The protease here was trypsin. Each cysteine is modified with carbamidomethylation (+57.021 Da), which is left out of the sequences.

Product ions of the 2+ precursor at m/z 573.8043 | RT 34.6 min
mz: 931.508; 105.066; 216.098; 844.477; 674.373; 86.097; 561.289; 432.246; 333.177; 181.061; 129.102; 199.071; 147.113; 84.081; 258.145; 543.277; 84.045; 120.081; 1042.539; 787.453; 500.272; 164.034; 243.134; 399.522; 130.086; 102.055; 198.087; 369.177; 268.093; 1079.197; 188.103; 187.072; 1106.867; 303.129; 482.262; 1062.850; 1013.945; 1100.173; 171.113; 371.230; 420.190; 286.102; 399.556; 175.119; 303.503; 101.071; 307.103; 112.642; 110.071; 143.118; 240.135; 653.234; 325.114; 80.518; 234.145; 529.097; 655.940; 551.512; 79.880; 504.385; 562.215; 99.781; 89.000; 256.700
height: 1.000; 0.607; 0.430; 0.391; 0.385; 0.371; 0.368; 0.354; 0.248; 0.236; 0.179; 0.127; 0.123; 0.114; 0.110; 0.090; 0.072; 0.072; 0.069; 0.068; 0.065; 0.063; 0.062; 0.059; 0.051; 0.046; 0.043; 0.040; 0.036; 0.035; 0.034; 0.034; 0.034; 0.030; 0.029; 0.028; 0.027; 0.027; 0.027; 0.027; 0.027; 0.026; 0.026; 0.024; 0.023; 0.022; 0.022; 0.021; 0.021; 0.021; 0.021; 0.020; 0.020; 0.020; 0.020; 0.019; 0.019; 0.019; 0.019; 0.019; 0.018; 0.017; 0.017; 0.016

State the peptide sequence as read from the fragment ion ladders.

With a charge of 2+, the precursor at m/z 573.8043 amounts to 1145.594 Da as a neutral molecule.

y-ion series, C-terminus onward, starting at 19.018 (water plus a proton):
y1 147.113: +128.095 = K
y ion 333.177: +186.064 = a gap that may be W, or A + D, or E + G (this step gives no order)
y ion 432.246: +99.069 = V
y ion 561.289: +129.043 = E
y ion 674.373: +113.084 = L/I
y ion 787.453: +113.080 = L/I
y ion 844.477: +57.024 = G
y ion 931.508: +87.031 = S
Step from the last y ion to MH+: 215.09 = a gap that may be N + T, or Q + S (this step gives no order)

b-ion series, N-terminus onward, starting at 1.007 (a proton):
b2 216.098: +215.091 = a gap that may be N + T, or Q + S (this step gives no order)
b3 303.129: +87.031 = S

Together the steps give <215.091>SGLLEV<186.064>K, with each open stretch written as its mass. I and L are not distinguished.

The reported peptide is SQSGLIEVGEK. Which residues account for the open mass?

The gap of 215.091 is SQ, calculated 215.091.
The gap of 186.064 is GE, calculated 186.064.
Total: 1145.593 Da calculated, 1145.594 Da from the precursor.

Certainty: 0.99
Ions assigned:
  931.508 y9+
  216.098 b2+
  844.477 y8+
  674.373 y6+
  86.097 immonium L/I
  561.289 y5+
  432.246 y4+
  333.177 y3+
  129.102 y1-H2O+
  199.071 b2-NH3+
  147.113 y1+
  84.081 immonium K-NH3
  258.145 y2-H2O+
  543.277 y5-H2O+
  84.045 immonium E-H2O
  1042.539 y10-NH3+
  787.453 y7+
  243.134 internal-IE
  130.086 y1-NH3+
  102.055 immonium E
  198.087 b2-H2O+
  188.103 a2+
  187.072 internal-GE
  303.129 b3+
  171.113 internal-GL
  371.230 internal-SGLI
  286.102 b3-NH3+
  101.071 immonium Q
  143.118 internal-GL-CO